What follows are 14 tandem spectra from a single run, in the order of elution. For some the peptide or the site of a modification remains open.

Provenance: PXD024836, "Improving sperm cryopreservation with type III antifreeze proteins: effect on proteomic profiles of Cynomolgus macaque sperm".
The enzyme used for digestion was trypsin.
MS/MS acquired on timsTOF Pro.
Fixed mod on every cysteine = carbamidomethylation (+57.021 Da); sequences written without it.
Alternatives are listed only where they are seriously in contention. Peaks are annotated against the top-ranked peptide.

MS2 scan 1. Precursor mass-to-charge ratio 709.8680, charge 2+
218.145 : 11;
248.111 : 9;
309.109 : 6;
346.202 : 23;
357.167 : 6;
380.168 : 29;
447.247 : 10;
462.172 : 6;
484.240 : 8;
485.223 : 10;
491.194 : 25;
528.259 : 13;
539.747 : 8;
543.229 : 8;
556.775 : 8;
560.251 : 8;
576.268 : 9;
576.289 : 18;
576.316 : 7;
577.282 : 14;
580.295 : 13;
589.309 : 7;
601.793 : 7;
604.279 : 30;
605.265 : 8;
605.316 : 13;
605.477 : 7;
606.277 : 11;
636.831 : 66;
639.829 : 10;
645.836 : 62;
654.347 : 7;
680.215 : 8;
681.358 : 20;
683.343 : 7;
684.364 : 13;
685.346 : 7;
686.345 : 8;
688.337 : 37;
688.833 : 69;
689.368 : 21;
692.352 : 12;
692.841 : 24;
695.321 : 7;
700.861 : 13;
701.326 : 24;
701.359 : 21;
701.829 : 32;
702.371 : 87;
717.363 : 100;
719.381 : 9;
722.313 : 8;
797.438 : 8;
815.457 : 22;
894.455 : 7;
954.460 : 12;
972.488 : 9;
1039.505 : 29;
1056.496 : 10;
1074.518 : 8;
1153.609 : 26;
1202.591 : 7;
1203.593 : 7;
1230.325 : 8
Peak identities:
- 218.145: y2
- 248.111: b3-H2O
- 346.202: y4
- 447.247: y5
- 491.194: b5
- 528.259: b11-H2O++
- 556.775: b12-H2O++
- 604.279: b6
- 605.316: y7
- 636.831: y13-H2O++
- 645.836: y13++
- 681.358: y14++
- 684.364: y8-H2O
- 685.346: y8-NH3
- 689.368: a7
- 700.861: p-H2O++
- 701.359: p-NH3++
- 702.371: y8
- 717.363: b7
- 797.438: y9-H2O
- 815.457: y9
- 954.460: b10-H2O
- 972.488: b10
- 1056.496: b11-NH3
- 1153.609: y12
Peptide call: GAHQN(-nh3)IIPASTGAAK
Probability correct: 0.45
Other possibilities: GAHQ(-nh3)NIIPASTGAAK - 0.30

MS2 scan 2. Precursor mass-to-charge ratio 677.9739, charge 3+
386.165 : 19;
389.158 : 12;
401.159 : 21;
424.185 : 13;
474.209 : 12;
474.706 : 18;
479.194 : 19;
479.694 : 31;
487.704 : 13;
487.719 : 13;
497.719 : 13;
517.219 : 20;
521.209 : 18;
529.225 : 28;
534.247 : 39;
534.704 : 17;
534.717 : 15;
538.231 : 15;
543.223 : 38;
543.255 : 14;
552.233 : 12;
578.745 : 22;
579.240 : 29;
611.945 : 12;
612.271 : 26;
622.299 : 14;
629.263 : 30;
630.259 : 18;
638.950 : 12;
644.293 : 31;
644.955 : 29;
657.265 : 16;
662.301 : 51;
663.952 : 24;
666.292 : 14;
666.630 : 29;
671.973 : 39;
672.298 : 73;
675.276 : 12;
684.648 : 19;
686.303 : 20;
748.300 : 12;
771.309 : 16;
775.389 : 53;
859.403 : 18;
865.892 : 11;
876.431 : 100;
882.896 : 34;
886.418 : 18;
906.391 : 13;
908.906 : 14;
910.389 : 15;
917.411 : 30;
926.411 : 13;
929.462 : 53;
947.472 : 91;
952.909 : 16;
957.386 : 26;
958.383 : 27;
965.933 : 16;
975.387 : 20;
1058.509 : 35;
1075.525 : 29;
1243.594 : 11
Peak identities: -
Peptide call: unassigned

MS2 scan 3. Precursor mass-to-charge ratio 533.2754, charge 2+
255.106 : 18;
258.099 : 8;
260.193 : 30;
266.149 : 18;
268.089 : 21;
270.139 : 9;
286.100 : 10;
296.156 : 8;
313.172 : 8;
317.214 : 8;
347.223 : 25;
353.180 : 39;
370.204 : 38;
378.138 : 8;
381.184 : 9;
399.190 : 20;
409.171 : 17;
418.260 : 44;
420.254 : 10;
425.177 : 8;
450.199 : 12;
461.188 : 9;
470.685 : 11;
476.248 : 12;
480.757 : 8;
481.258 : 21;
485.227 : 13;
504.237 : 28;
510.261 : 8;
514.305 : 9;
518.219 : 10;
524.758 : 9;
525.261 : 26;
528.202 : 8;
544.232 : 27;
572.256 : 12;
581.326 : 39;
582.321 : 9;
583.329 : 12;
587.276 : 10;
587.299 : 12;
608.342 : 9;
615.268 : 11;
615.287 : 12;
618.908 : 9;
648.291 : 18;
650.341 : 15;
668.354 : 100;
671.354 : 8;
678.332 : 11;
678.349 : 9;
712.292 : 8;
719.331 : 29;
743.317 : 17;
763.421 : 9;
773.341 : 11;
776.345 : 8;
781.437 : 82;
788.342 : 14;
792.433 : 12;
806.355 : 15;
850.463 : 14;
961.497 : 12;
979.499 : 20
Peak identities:
- 260.193: y2
- 268.089: b3-NH3
- 347.223: y3
- 381.184: b4-NH3
- 418.260: y4
- 480.757: y9-H2O++
- 481.258: y9-NH3++
- 485.227: b5
- 524.758: p-NH3++
- 581.326: y5
- 648.291: b6
- 650.341: y6-H2O
- 668.354: y6
- 719.331: b7
- 763.421: y7-H2O
- 781.437: y7
- 788.342: b8-H2O
- 806.355: b8
- 850.463: y8
- 961.497: y9-NH3
Peptide call: SQS(-h2o)LSYASLK
Probability correct: 0.60
Other possibilities: S(-h2o)QSLSYASLK - 0.30

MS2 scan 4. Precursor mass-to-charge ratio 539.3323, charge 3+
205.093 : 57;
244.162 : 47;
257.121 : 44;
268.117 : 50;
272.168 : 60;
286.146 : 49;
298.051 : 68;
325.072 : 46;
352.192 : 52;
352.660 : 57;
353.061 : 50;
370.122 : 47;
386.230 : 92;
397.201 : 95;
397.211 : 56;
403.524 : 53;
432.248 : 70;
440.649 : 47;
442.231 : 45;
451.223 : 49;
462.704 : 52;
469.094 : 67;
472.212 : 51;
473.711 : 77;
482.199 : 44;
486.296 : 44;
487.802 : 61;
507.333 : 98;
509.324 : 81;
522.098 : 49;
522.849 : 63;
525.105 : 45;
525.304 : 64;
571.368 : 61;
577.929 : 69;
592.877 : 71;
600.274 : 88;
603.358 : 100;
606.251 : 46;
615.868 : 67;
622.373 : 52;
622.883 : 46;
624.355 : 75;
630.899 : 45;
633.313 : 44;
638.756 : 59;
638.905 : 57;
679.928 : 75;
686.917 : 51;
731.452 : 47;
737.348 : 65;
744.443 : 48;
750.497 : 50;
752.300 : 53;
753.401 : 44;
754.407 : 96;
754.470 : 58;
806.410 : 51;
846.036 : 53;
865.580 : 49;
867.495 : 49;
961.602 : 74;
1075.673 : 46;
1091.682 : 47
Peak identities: -
Peptide call: no reliable match

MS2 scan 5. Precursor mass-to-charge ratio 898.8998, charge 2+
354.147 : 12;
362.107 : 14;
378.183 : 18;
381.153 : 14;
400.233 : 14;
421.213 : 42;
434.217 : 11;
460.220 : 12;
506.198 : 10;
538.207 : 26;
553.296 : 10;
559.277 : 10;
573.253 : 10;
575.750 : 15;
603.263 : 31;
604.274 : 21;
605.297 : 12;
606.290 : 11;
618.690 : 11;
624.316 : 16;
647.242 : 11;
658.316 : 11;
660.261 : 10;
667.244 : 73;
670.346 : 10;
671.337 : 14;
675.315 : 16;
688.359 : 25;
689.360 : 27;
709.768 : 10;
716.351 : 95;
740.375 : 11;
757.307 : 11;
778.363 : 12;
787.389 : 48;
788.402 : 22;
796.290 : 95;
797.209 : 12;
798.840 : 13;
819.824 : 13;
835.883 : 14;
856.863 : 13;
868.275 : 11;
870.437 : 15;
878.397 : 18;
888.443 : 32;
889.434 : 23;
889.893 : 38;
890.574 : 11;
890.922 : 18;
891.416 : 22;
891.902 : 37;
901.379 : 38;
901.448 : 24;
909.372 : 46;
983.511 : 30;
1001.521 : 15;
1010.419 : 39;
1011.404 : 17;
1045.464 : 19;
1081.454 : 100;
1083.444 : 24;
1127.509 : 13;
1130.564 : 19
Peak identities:
- 538.207: y4
- 667.244: y5
- 688.359: a6
- 716.351: b6
- 787.389: b7
- 796.290: y6
- 870.437: b8-H2O
- 888.443: b8
- 889.893: p-H2O++
- 909.372: y7
- 983.511: b9-H2O
- 1001.521: b9
- 1010.419: y8
- 1081.454: y9
- 1130.564: b10
Peptide call: LAKE(-h2o)YEATLEECCAK
Probability correct: 0.55
Other possibilities: LAKEYE(-h2o)ATLEECCAK - 0.30

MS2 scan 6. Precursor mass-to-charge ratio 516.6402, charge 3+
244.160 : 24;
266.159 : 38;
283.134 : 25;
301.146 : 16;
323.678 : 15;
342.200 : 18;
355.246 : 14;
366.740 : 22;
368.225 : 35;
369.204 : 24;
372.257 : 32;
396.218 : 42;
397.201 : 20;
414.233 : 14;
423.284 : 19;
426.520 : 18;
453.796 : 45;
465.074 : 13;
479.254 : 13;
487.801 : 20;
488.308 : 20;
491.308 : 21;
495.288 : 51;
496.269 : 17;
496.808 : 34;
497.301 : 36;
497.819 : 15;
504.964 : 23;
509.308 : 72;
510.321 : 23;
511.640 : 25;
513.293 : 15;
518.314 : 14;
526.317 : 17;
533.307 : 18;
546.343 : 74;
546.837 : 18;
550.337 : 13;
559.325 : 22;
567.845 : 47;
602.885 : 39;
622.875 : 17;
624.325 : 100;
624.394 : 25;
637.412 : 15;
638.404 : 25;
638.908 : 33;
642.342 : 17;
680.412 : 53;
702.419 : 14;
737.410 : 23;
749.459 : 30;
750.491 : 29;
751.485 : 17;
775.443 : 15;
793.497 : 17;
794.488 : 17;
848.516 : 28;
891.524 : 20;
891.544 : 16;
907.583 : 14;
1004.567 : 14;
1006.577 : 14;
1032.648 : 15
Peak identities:
- 244.160: y2
- 283.134: b3-H2O
- 301.146: b3
- 342.200: internal LVE
- 372.257: y3
- 396.218: b4-H2O
- 397.201: b4-NH3
- 414.233: b4
- 453.796: y7++
- 491.308: y4-H2O
- 495.288: b5-H2O
- 496.269: b5-NH3
- 509.308: y8-H2O++
- 513.293: b5
- 518.314: y8++
- 550.337: internal LK(carb)HK
- 559.325: y9-NH3++
- 567.845: y9++
- 624.325: b6-H2O
- 624.394: y10++
- 642.342: b6
- 680.412: y5
- 737.410: b7-H2O
- 793.497: y6
Peptide call: QTALVELLK(carb)HKPK
Probability correct: 0.90
PTMs: carbamylation on K9
Formula: C70H122N20O19
Cleavages seen: 8 of 12
Residues whose order the peaks leave open: Q1-A3, K9-H10, P12-K13

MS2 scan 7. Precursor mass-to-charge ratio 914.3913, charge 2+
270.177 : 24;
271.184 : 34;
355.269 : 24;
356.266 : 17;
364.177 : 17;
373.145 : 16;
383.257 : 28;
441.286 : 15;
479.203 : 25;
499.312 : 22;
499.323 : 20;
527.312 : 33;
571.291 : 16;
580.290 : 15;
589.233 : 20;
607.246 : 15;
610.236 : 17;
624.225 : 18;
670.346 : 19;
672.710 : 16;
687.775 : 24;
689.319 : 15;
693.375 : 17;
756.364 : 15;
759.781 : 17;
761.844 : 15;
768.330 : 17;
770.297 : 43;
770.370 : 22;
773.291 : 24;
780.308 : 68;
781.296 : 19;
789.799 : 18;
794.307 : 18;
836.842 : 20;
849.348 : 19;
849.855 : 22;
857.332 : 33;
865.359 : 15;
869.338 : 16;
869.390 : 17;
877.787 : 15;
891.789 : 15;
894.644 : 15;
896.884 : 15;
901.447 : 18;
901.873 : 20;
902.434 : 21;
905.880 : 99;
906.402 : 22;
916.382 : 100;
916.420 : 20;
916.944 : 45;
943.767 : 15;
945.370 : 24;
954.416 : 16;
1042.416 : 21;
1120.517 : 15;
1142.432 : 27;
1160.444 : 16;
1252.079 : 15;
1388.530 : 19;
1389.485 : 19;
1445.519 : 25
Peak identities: -
Peptide call: unidentified

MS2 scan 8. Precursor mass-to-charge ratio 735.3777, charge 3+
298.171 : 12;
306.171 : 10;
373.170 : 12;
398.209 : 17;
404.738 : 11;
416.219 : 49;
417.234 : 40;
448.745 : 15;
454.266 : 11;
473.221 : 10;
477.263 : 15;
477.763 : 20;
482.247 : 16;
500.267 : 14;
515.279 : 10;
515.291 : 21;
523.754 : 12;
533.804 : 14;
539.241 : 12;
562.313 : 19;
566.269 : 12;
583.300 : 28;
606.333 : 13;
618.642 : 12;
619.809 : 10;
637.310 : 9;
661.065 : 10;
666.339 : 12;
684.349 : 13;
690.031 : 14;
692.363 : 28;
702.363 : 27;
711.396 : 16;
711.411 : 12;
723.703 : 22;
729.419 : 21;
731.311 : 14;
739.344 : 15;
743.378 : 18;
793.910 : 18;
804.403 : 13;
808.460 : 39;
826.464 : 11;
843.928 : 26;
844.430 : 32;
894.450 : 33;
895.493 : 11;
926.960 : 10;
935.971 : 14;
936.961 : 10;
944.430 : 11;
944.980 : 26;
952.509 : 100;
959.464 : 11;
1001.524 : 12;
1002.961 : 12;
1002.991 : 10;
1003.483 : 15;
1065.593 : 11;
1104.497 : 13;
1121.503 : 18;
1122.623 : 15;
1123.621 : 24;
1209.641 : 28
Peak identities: -
Peptide call: none found

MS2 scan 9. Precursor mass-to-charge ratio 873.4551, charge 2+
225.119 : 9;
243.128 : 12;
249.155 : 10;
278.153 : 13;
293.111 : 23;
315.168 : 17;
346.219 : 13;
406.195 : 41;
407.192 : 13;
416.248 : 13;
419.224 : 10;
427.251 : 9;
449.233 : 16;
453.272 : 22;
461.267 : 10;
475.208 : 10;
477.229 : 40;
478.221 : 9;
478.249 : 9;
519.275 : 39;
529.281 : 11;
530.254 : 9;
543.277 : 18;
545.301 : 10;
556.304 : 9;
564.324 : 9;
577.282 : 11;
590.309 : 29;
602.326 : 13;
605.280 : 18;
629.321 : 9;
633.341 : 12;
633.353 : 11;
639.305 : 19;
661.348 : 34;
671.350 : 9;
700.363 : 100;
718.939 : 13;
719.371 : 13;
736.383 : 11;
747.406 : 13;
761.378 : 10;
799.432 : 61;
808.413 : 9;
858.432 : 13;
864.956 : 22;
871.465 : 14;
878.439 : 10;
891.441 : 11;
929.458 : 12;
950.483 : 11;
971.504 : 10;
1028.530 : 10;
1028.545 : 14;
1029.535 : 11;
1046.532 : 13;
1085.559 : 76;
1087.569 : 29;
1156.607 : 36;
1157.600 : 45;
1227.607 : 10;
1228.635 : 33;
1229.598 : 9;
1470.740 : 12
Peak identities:
- 249.155: a2
- 293.111: internal YE
- 406.195: b3
- 477.229: internal YELA
- 519.275: b4
- 543.277: y12++
- 590.309: b5
- 633.353: a6
- 661.348: b6
- 700.363: y7
- 799.432: y8
- 858.432: b9-H2O
- 929.458: b10-H2O
- 971.504: y10
- 1028.545: y11
- 1046.532: b11
- 1085.559: y12
- 1156.607: y13
- 1470.740: b16
Peptide call: IYELAAGGTAVGT(-h2o)GLNTR
Probability correct: 0.45
Other possibilities: IYELAAGGTAVGTGLNT(-h2o)R - 0.40

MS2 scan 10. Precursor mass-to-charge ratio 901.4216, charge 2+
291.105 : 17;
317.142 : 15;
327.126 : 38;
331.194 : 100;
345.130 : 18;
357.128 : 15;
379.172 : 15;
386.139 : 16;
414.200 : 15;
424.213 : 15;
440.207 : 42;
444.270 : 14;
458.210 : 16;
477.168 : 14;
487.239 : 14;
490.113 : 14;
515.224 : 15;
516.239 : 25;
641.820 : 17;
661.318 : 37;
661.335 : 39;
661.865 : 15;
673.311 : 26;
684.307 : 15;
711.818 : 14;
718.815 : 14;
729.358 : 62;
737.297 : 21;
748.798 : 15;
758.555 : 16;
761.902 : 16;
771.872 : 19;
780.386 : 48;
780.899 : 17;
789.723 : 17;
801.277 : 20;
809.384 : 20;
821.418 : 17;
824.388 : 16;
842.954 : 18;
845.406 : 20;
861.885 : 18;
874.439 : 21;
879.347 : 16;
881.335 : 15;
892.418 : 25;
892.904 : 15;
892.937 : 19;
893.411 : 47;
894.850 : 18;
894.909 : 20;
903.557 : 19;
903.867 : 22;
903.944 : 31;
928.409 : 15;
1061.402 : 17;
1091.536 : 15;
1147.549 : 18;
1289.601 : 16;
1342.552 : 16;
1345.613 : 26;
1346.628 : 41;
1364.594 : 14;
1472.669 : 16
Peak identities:
- 317.142: a3
- 327.126: b3-H2O
- 331.194: y3
- 440.207: b4-H2O
- 729.358: y14++
- 874.439: y8
- 892.418: p-H2O++
- 892.904: p-NH3++
- 928.409: b9
- 1147.549: y10
Peptide call: NETLGGT(-h2o)CLNVGCIPSK
Probability correct: 0.25
Other possibilities: NET(-h2o)LGGTCLNVGCIPSK - 0.05

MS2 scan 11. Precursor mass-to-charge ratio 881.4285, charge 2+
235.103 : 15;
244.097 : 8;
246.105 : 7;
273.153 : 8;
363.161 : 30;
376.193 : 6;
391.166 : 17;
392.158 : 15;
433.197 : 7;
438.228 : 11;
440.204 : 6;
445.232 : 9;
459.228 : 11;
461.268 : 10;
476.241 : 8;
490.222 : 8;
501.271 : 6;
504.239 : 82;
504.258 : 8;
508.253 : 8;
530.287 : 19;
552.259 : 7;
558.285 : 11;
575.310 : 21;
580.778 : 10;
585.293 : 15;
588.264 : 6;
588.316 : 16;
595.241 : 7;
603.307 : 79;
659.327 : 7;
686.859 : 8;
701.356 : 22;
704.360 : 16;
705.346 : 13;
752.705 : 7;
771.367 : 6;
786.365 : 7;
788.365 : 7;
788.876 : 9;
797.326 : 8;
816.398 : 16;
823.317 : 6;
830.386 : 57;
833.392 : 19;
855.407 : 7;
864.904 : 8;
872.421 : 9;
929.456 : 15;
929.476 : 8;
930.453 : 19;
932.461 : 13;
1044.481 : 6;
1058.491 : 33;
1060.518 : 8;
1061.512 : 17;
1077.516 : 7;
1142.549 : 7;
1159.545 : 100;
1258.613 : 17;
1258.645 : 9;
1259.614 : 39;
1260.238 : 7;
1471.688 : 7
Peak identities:
- 244.097: b3
- 273.153: y3
- 363.161: a4
- 391.166: b4
- 461.268: internal FLVT
- 504.239: b5
- 530.287: y6
- 575.310: a6
- 585.293: b6-H2O
- 603.307: b6
- 701.356: y8
- 704.360: b7
- 830.386: y9
- 833.392: b8
- 872.421: p-H2O++
- 929.476: y10
- 932.461: b9
- 1058.491: y11
- 1061.512: b10
- 1142.549: y12-NH3
- 1159.545: y12
- 1258.613: y13
- 1471.688: b15-H2O
Peptide call: GADFLVTEVENGGSLGS(-h2o)K
Probability correct: 0.60
Other possibilities: GADFLVTEVENGGS(-h2o)LGSK - 0.15

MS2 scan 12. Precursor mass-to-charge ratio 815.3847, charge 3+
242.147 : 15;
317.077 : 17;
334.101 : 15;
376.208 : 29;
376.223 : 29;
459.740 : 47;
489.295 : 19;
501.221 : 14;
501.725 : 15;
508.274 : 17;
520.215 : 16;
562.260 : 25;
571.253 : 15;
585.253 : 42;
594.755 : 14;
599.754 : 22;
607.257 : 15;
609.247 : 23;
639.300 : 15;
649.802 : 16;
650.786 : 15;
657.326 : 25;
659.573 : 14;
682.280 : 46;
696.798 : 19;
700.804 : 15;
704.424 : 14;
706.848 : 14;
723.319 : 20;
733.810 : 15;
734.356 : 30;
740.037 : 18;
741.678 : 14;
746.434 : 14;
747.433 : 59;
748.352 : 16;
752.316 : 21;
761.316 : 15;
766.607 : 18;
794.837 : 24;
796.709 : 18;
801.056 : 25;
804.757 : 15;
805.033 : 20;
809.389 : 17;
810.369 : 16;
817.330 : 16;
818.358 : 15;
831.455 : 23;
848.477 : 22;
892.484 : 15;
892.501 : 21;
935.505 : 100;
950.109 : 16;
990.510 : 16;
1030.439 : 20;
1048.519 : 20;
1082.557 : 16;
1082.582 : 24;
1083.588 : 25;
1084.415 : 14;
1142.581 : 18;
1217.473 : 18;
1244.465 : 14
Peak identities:
- 334.101: b3
- 376.223: y4
- 459.740: y9-NH3++
- 489.295: y5
- 599.754: b11-NH3++
- 747.433: y7
- 809.389: p-H2O+++
- 831.455: y8-NH3
- 848.477: y8
- 935.505: y9
- 990.510: y18++
- 1082.582: y10
- 1083.588: y10 isotope
- 1084.415: b10-H2O
Peptide call: GEM(ox)MDLQHGSLFFSTSK(carb)ITAGK
Probability correct: 0.30
Other possibilities: GEMM(ox)DLQHGSLFFSTSK(carb)ITAGK - 0.05

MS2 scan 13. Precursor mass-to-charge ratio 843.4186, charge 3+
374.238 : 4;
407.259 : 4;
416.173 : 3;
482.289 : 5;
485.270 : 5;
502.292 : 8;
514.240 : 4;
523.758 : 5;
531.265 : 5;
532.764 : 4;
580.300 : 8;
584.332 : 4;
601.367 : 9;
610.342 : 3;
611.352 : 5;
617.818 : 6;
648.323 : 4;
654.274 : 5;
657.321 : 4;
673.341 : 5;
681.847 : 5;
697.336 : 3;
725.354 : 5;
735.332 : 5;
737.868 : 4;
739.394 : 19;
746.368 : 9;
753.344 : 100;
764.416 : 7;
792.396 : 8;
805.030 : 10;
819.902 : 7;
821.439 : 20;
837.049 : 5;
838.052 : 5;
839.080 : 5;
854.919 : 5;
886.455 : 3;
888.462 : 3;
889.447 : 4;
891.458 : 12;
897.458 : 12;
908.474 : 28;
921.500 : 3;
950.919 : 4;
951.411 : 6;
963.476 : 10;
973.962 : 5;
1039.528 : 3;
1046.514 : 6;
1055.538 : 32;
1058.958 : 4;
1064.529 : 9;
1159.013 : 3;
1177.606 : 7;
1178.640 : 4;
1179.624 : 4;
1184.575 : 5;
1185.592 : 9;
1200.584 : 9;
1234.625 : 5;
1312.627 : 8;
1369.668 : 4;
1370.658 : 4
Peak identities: -
Peptide call: none found

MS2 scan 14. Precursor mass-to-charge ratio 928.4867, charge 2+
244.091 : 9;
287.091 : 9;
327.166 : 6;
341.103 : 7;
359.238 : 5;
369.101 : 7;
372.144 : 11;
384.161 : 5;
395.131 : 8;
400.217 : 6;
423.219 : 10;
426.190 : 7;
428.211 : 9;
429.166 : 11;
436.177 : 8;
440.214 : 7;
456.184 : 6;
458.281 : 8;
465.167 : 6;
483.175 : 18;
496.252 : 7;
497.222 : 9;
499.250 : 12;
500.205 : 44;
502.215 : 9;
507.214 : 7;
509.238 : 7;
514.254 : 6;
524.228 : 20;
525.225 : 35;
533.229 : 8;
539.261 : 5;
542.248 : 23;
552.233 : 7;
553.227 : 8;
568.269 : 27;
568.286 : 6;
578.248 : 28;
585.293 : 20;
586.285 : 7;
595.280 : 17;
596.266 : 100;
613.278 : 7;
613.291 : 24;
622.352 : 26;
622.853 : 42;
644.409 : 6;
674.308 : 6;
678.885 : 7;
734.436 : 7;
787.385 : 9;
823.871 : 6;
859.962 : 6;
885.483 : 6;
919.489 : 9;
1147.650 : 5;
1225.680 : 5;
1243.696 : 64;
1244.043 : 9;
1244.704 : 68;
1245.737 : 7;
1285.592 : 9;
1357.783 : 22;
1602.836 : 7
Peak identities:
- 244.091: internal N(deam)GA
- 359.238: y3
- 372.144: b4
- 423.219: internal LPPD
- 429.166: b5
- 483.175: b6-NH3
- 500.205: b6
- 585.293: a7
- 595.280: b7-H2O
- 596.266: b7-NH3
- 613.291: b7
- 622.352: y11++
- 678.885: y12++
- 734.436: y6
- 919.489: p-H2O++
- 1225.680: y11-H2O
- 1243.696: y11
- 1244.704: y11 isotope
- 1285.592: b13
Peptide call: AANN(deam)GALPPDLSYIVLAR
Probability correct: 0.65
Other possibilities: AAN(deam)NGALPPDLSYIVLAR - 0.10